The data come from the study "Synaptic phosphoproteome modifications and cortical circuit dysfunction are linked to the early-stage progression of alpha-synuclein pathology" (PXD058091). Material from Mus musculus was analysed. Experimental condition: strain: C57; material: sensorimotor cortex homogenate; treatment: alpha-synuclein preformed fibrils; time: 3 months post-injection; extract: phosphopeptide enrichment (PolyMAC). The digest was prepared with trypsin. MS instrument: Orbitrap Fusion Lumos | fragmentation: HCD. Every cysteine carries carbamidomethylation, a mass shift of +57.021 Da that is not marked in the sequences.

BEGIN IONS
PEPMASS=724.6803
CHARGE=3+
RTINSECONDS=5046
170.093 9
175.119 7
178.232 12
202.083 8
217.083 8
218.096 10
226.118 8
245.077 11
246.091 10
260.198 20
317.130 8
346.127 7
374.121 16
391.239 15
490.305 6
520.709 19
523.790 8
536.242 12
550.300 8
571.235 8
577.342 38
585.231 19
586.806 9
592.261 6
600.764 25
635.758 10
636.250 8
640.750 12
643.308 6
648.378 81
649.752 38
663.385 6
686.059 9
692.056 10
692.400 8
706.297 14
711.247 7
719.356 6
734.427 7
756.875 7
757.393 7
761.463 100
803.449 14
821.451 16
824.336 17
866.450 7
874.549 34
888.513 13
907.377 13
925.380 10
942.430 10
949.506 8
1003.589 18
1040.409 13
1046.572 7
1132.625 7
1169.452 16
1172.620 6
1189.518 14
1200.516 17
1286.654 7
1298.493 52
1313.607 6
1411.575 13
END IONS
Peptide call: SNS(ph)GRELTDEEILASVMIK
Assignment confidence: 60%
Next best: S(ph)NSGRELTDEEILASVMIK [30%]
Positional isomers that this scan does not fully resolve.
Protein: WD repeat-containing protein 44 (Wdr44, Q6NVE8) | Protein positions: 344-362
Fragment annotation under the best match:
| m/z | ion |
|---|---|
| 202.083 | b2 |
| 217.083 | internal-TD |
| 245.077 | internal-DE |
| 260.198 | y2 |
| 346.127 | internal-TDE |
| 374.121 | internal-DEE |
| 391.239 | y3 |
| 490.305 | y4 |
| 520.709 | b9^2+ |
| 536.242 | b10-98^2+ |
| 577.342 | y5 |
| 585.231 | b10^2+ |
| 600.764 | b11-98^2+ |
| 640.750 | b11-18^2+ |
| 648.378 | y6 |
| 649.752 | b11^2+ |
| 706.297 | b12^2+ |
| 711.247 | b6 |
| 761.463 | y7 |
| 824.336 | b7 |
| 874.549 | y8 |
| 907.377 | b8-18 |
| 925.380 | b8 |
| 942.430 | b9-98 |
| 1003.589 | y9 |
| 1040.409 | b9 |
| 1132.625 | y10 |
| 1169.452 | b10 |
| 1200.516 | b11-98 |
| 1298.493 | b11 |
| 1313.607 | b12-98 |
| 1411.575 | b12 |